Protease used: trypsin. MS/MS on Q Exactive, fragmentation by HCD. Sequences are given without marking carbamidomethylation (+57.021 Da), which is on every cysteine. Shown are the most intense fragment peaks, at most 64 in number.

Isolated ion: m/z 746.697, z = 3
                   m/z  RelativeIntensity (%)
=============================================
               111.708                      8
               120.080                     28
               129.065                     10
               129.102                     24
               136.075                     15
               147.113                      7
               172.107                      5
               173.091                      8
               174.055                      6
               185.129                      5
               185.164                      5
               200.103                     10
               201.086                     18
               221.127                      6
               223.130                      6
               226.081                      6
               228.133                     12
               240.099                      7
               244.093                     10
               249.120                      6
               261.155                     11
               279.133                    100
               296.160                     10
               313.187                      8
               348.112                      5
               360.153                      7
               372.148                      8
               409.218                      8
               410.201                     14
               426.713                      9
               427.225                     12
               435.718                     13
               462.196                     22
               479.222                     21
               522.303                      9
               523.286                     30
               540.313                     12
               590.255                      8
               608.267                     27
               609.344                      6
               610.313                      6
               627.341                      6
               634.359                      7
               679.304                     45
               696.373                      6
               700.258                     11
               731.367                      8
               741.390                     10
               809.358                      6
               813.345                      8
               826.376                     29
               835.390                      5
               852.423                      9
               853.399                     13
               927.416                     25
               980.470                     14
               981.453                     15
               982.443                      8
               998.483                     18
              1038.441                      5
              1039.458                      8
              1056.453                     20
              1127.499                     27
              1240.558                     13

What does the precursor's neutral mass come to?
It is 2237.069 Da, since (m/z − 1.00728) × 3 gives that value.

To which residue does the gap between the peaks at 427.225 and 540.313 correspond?
Here the gap is 113.088, a match for leucine or isoleucine (L/I) with its residue mass of 113.084.

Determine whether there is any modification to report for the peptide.
Yes. Present: dioxidation on W17.

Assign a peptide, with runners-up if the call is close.
  QALNLSNEQLAETFAEW(diox)NK: 90%

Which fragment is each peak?
147.113,y1+
261.155,y2+
479.222,y3+
608.267,y4+
679.304,y5+
826.376,y6+
927.416,y7+
1056.453,y8+
1127.499,y9+
200.103,b2+
313.187,b3+
427.225,b4+
540.313,b5+
627.341,b6+
741.390,b7+
998.483,b9+
129.102,y1-H2O+
462.196,y3-NH3+
590.255,y4-H2O+
809.358,y6-NH3+
1038.441,y8-H2O+
296.160,b3-NH3+
409.218,b4-H2O+
410.201,b4-NH3+
522.303,b5-H2O+
523.286,b5-NH3+
609.344,b6-H2O+
610.313,b6-NH3+
852.423,b8-H2O+
853.399,b8-NH3+
980.470,b9-H2O+
981.453,b9-NH3+
172.107,a2+
173.091,int. AE-CO
185.129,int. AL
201.086,int. AE
226.081,int. NE-H2O
228.133,int. LN
244.093,int. NE
372.148,int. NEQ
120.080,immonium F

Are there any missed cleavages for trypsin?
Count: 0.

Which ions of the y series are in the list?
y1, y2, y3, y4, y5, y6, y7, y8 and y9.